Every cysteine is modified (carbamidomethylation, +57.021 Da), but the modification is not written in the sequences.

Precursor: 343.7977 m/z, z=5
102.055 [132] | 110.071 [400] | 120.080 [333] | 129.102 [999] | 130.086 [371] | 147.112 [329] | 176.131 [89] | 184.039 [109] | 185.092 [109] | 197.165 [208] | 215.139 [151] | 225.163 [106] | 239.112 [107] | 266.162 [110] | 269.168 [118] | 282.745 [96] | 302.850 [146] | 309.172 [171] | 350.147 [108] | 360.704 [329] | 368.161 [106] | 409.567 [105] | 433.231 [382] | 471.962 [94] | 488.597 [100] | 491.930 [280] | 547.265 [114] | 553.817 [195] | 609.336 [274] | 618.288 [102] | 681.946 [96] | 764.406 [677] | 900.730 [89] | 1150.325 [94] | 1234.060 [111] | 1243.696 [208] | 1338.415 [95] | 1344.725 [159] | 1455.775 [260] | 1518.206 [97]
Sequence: KIETHKLTFRENAK (very strong)
Modified residues: none | Molecular formula: C76H127N23O22 | Error: -0.3 ppm | Cleavages seen: 8 of 13 | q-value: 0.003 | Neutral mass: 1713.952 Da | Order taken from the database: K1-I2, K6-L7, R10-A13
Fragment assignments:
102.055 [132] [Imm-E] | 110.071 [400] [Imm-H] | 120.080 [333] [Imm-F] | 129.102 [999] [y1-H2O] | 130.086 [371] [y1-NH3] | 147.112 [329] [y1] | 176.131 [89] [unknown] | 184.039 [109] [unknown] | 185.092 [109] [unknown] | 197.165 [208] [unknown] | 215.139 [151] [LT internal] | 225.163 [106] [b2-NH3] | 239.112 [107] [TH internal] | 266.162 [110] [HK internal] | 269.168 [118] [unknown] | 282.745 [96] [unknown] | 302.850 [146] [unknown] | 309.172 [171] [y5++] | 350.147 [108] [unknown] | 360.704 [329] [b6-NH3++] | 368.161 [106] [unknown] | 409.567 [105] [unknown] | 433.231 [382] [y7++] | 471.962 [94] [unknown] | 488.597 [100] [unknown] | 491.930 [280] [y12+++] | 547.265 [114] [FREN internal] | 553.817 [195] [y9++] | 609.336 [274] [b5] | 618.288 [102] [unknown] | 681.946 [96] [unknown] | 764.406 [677] [y6] | 900.730 [89] [unknown] | 1150.325 [94] [unknown] | 1234.060 [111] [unknown] | 1243.696 [208] [y10] | 1338.415 [95] [unknown] | 1344.725 [159] [y11] | 1455.775 [260] [y12-H2O] | 1518.206 [97] [unknown]

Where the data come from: Taxonomy: Homo sapiens. Entorhinal cortex homogenised in Triton buffer with PTM-enzyme inhibitors; Tau immunoprecipitated (Tau12, Tau5, HT7), SDS-PAGE, in-gel trypsin or AspN digest; nanoAcquity C18 nanoLC coupled to LTQ Orbitrap Velos Pro. Proteolytic enzyme: trypsin. Spectra were acquired on LTQ Orbitrap Velos.